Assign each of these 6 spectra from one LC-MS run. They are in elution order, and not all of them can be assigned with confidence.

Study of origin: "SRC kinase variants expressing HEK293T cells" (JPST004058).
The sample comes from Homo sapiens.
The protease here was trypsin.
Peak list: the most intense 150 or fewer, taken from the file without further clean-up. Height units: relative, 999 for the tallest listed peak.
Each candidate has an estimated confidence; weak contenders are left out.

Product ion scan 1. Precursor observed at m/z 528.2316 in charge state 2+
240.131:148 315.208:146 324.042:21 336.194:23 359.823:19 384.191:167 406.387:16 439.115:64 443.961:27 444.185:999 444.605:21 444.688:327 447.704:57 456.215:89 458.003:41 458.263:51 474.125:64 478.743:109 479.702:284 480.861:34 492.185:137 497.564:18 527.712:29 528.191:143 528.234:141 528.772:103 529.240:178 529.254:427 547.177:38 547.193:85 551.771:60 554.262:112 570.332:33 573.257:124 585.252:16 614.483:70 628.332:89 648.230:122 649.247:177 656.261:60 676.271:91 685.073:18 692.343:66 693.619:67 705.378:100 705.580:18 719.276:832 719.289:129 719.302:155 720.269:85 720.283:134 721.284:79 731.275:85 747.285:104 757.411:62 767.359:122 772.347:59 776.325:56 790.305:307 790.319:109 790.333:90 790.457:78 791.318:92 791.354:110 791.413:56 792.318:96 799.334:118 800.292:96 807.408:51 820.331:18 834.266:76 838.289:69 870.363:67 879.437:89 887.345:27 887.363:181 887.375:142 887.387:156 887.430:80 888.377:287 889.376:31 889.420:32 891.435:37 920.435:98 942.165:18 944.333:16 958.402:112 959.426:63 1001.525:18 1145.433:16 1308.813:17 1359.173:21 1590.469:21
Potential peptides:
1) PAPAATY(+79.97)ER - 0.99
Modified residues: phosphorylation on Y7 | Elemental formula: C43H67N12O17P | Mass error: +0.2 ppm
Peak annotations: 547.193: y_3, 648.230: y_4, 719.276: y_5, 790.319: y_6, 887.363: y_7, 444.185: y_7++, 958.402: y_8, 479.702: y_8++, 528.234: prec++, 474.125: int(TY(+79.97)E), 444.688: y_7++ iso1, 791.318: y_6 iso1

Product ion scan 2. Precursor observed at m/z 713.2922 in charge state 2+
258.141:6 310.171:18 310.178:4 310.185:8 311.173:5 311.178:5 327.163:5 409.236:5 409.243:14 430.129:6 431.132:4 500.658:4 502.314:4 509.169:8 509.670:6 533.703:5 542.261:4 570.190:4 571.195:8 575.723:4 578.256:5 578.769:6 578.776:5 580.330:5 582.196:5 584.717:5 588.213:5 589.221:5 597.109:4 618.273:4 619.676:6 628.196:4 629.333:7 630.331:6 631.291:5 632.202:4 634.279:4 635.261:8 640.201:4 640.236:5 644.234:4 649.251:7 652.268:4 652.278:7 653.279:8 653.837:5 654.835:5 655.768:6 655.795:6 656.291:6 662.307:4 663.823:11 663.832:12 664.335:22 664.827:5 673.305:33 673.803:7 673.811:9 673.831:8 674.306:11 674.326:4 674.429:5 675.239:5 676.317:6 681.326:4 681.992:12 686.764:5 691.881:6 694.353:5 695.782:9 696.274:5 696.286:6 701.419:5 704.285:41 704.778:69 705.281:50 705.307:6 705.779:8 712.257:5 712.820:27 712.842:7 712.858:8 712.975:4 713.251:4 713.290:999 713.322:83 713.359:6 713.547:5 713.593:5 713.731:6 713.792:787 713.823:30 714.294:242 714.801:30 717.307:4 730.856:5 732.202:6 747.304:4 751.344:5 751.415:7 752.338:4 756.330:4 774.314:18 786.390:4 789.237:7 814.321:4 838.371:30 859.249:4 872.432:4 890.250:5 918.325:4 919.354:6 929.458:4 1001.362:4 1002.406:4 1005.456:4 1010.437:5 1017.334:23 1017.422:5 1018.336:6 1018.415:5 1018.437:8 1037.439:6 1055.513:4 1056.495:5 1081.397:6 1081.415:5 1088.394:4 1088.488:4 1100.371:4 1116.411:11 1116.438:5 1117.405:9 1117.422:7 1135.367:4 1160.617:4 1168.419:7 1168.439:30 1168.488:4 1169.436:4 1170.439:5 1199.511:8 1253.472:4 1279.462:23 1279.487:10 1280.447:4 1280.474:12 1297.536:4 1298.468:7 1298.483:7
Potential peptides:
1) KESY(+79.97)SVY(+79.97)VYK - 0.99
Modified residues: phosphorylation on Y4 and phosphorylation on Y7 | Elemental formula: C60H90N12O24P2 | Mass error: +2.3 ppm
Peak annotations: 310.171: y_2, 409.243: y_3, 652.278: y_4, 751.344: y_5, 838.371: y_6, 1081.397: y_7, 1168.439: y_8, 584.717: y_8++, 649.251: y_9++, 258.141: b_2, 588.213: b_4, 675.239: b_5, 774.314: b_6, 1017.334: b_7, 509.169: b_7++, 1116.411: b_8, 1279.462: b_9, 640.236: b_9++, 575.723: y_8-H2O++, 1280.447: y_9-NH3, 327.163: b_3-H2O, 570.190: b_4-H2O, 500.658: b_7-NH3++, 704.285: prec-H2O++, 704.778: prec-NH3++, 713.290: prec++, 311.173: y_2 iso1, 509.670: b_7++ iso1, 705.281: prec-NH3++ iso1, 705.779: prec-NH3++ iso2, 1018.336: b_7 iso1, 1117.405: b_8 iso1, 1117.422: b_8 iso1, 1169.436: y_8 iso1, 1170.439: y_8 iso2, 1280.474: b_9 iso1

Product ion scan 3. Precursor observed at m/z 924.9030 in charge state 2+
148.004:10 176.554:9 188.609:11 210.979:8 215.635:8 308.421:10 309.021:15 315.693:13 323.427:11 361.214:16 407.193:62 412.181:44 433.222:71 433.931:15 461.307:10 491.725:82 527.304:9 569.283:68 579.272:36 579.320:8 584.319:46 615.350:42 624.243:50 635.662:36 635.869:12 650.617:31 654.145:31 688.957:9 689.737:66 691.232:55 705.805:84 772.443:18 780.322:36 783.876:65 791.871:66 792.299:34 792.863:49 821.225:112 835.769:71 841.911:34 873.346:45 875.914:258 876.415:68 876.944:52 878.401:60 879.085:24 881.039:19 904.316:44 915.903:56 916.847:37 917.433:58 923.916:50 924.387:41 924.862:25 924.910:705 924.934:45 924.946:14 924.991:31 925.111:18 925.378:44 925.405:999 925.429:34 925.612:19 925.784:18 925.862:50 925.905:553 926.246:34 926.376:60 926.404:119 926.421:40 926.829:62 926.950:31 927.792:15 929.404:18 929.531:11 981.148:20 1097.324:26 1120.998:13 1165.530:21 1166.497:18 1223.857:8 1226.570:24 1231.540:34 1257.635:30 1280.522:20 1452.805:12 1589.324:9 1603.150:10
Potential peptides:
1) S(+79.97)VENLPEC(+57.02)GITHEQR - 0.90
Modified residues: phosphorylation on S1 and carbamidomethylation on C8 | Elemental formula: C72H118N23O30PS | Mass error: +2.2 ppm
Peak annotations: 569.283: y_4, 1226.570: y_10, 791.871: y_13++, 1280.522: b_11, 491.725: y_8-H2O++, 412.181: b_4-H3PO4, 875.914: prec-H3PO4++, 915.903: prec-H2O++, 876.415: prec-H3PO4++ iso1

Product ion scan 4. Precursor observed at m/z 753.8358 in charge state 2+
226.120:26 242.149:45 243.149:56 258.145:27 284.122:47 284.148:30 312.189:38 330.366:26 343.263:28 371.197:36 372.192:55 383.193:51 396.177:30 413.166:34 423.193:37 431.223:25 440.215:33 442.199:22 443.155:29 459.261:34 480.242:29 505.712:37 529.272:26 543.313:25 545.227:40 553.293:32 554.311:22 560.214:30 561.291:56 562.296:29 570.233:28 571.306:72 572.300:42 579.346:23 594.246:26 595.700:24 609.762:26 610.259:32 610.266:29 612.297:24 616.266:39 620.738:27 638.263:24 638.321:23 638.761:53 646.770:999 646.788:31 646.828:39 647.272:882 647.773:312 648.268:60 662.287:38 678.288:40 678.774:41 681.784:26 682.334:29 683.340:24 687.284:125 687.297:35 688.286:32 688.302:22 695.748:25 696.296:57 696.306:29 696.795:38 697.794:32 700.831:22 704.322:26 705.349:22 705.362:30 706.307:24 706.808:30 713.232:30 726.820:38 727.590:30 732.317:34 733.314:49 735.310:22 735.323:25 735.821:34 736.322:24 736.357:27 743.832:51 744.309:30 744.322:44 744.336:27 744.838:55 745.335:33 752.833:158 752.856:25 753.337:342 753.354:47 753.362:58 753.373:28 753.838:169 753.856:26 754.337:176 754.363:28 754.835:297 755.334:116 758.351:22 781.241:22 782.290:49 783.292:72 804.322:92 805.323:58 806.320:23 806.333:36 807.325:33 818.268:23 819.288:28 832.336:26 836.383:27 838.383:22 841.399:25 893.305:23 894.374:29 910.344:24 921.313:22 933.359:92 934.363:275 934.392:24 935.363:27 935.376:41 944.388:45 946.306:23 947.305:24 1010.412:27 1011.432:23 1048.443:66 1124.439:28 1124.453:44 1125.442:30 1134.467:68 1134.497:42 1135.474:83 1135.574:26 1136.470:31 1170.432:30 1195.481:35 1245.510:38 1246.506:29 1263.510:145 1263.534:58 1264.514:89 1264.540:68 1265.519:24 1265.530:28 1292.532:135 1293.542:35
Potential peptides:
1) TLPADVQNYY(+79.97)SR - 0.50
2) TLPADVQNY(+79.97)YSR - 0.45
Peak annotations under the best match: 782.290: y_5, 910.344: y_6, 1124.439: y_8, 1195.481: y_9, 1292.532: y_10, 646.770: y_10++, 312.189: b_3, 1245.510: b_10, 893.305: y_6-NH3, 638.263: y_10-NH3++, 480.242: b_5-H2O, 744.838: prec-H2O++, 753.838: prec++, 284.122: int(PAD), 383.193: int(PADV), 647.272: y_10++ iso1, 647.773: y_10++ iso2, 745.335: prec-H2O++ iso1, 754.337: prec++ iso1, 754.835: prec++ iso2, 755.334: prec++ iso3, 1125.442: y_8 iso1, 1246.506: b_10 iso1, 1293.542: y_10 iso1

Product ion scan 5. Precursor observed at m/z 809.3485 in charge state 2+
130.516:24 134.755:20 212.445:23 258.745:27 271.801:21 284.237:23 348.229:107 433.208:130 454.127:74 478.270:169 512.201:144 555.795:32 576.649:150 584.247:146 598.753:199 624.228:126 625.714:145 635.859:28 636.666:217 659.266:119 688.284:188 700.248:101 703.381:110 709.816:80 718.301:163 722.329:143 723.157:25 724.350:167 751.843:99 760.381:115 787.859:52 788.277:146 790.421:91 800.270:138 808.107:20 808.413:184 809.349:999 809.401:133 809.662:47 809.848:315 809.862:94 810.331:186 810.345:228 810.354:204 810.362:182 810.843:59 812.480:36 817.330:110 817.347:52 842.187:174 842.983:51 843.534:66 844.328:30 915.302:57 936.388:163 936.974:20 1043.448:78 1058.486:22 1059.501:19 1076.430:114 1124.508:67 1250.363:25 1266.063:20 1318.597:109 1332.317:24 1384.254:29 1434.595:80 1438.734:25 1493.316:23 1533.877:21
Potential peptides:
1) S(+79.97)PEFSEASPQMSLK - 0.85
Modified residues: phosphorylation on S1 | Elemental formula: C66H105N16O27PS | Mass error: +1.9 ppm
Peak annotations: 478.270: y_4, 703.381: y_6, 790.421: y_7, 915.302: b_8, 659.266: b_6-H3PO4, 817.330: b_8-H3PO4, 809.349: prec++, 809.848: prec++ iso1, 810.345: prec++ iso2, 810.843: prec++ iso3

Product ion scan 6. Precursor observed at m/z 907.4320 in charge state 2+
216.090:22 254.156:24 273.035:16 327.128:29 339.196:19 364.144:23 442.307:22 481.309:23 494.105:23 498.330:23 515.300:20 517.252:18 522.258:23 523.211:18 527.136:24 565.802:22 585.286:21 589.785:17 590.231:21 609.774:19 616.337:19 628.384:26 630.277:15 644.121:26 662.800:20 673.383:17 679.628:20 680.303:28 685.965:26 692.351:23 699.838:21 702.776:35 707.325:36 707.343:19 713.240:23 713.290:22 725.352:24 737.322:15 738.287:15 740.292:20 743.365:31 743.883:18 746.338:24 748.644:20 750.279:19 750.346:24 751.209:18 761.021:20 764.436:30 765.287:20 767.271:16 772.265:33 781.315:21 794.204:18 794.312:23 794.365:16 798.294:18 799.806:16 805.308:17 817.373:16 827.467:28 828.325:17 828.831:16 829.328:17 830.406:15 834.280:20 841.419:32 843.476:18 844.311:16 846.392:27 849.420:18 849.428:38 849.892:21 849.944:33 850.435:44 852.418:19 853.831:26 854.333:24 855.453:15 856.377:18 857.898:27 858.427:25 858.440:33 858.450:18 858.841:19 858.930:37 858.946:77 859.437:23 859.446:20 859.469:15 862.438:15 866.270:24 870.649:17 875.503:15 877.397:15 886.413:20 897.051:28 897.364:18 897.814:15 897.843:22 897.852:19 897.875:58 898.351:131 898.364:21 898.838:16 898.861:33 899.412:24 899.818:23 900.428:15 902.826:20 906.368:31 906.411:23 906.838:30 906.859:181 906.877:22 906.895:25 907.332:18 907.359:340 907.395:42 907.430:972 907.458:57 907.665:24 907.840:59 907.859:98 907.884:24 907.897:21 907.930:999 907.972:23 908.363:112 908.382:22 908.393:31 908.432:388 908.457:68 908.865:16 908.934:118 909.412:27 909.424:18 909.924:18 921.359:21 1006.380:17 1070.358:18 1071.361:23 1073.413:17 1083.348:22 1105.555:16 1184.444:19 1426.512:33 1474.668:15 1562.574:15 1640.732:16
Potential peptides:
1) LNINSS(+79.97)PDEHEPLLR - 0.55
2) LNINS(+79.97)SPDEHEPLLR - 0.35
Peak annotations under the best match: 498.330: y_4, 764.436: y_6, 1105.555: y_9, 680.303: y_11++, 737.322: y_12++, 921.359: b_8, 481.309: y_4-NH3, 609.774: b_11-H3PO4++, 858.440: prec-H3PO4++, 907.430: prec++